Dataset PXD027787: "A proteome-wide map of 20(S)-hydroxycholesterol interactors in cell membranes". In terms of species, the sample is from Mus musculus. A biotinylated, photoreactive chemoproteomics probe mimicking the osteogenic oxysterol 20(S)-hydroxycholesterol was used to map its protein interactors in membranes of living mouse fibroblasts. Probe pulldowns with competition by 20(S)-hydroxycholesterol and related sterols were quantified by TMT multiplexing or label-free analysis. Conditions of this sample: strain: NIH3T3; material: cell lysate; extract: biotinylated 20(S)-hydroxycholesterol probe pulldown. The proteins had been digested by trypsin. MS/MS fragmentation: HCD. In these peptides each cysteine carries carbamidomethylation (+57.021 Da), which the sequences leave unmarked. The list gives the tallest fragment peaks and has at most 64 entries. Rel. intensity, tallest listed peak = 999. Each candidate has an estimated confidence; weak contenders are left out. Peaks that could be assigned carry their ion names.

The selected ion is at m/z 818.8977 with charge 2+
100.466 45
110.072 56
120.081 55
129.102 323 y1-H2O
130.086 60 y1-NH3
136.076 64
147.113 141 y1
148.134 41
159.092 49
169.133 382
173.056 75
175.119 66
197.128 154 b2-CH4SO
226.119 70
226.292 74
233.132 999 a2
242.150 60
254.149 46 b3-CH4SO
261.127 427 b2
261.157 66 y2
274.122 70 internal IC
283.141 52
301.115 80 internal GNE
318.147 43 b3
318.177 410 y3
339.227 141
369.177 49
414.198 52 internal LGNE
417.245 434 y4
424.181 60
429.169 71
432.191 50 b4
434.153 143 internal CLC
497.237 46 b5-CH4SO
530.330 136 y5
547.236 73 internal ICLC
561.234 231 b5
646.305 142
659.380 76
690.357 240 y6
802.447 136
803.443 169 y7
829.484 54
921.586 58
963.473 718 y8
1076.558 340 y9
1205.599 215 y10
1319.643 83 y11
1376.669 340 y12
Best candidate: M(+15.99)LGNEICLCIVGNK (0.99)
Theoretical neutral mass: 1635.7783 Da; Bonds covered: 12 of 13; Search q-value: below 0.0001; Protein match: Ras-related protein Rab-21 (Rab21, P35282); Residues whose order the peaks leave open: M1-L2